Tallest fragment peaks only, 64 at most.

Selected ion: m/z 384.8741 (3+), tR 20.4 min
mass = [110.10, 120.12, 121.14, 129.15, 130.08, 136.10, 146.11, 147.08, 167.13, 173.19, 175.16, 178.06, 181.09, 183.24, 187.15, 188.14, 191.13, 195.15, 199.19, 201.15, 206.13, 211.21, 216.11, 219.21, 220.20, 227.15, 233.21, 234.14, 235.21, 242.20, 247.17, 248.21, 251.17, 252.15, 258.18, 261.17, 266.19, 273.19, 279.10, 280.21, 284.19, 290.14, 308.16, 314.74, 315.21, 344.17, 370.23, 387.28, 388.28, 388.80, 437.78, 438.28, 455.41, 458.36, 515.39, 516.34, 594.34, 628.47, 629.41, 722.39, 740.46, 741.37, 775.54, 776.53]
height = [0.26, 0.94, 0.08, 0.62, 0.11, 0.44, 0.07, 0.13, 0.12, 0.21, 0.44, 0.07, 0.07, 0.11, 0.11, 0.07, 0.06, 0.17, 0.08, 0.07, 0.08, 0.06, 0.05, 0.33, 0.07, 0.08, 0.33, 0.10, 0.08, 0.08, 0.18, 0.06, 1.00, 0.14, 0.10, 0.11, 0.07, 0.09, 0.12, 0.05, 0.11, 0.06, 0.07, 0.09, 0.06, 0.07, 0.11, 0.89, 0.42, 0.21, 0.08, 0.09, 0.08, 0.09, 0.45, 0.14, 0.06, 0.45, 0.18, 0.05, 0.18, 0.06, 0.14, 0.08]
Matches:
* DYVFLKPDR [firm]
Chemical formula: C54H81N13O15; Explained intensity: 51%; Taxon: Nitrosopumilus maritimus; Neutral mass: 1151.600 Da
Peaks accounted for: 175.16: y1, 290.14: y2, 387.28: y3, 515.39: y4, 258.18: y4++, 628.47: y5, 314.74: y5++, 775.54: y6, 437.78: y7++, 279.10: b2, 273.19: y2-NH3, 370.23: y3-NH3, 261.17: b2-H2O, 251.17: a2, 120.12: F immonium, 136.10: Y immonium, 516.34: y4 isotope, 629.41: y5 isotope, 776.53: y6 isotope

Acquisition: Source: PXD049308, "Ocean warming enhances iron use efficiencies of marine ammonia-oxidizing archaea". The material is from Nitrosopumilus maritimus SCM1. The sample: strain: SCM1; material: whole cells; medium: trace metal clean medium with 1 mM ammonia. The proteins underwent trypsin digestion. Instrument | Orbitrap Fusion. The fragment scans are low resolution (about ±0.5 m/z).